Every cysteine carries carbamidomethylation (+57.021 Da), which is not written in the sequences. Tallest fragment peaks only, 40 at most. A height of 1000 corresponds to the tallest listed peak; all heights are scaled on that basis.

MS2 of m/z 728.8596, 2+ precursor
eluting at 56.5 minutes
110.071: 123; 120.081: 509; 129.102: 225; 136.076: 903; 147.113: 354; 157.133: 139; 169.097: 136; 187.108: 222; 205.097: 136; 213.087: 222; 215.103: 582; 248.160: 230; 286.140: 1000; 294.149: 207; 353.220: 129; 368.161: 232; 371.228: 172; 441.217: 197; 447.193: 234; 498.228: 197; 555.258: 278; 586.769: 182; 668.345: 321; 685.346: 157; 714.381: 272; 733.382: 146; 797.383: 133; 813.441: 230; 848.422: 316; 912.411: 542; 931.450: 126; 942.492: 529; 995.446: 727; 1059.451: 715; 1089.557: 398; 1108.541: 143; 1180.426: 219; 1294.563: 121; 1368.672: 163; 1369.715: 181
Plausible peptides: {"FGYFEVTHDITK": 0.99}
Modifications: none
Formula: C69H97N15O20
Calculated monoisotopic mass: 1455.7034 Da
Explained intensity: 34%
Bonds covered: 7 of 11
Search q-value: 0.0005
Protein: Catalase (CAT, P04040)
Species: Homo sapiens
Measured neutral mass: 1455.705 Da
Peptide ends: one end was not made by the enzyme
Order not shown by the fragments: F1-G2, T7-I10
Fragment ions: 147.113 = y1, 248.160 = y2, 714.381 = y6, 813.441 = y7, 942.492 = y8, 1089.557 = y9, 205.097 = b2, 368.161 = b3, 129.102 = y1-H2O, 110.071 = Imm-H, 120.081 = Imm-F, 136.076 = Imm-Y

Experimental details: The sample under study is from Homo sapiens. Sample conditions: material: skin. The digest was prepared with trypsin. Mass spectrometer Orbitrap Exploris 480, fragmentation HCD.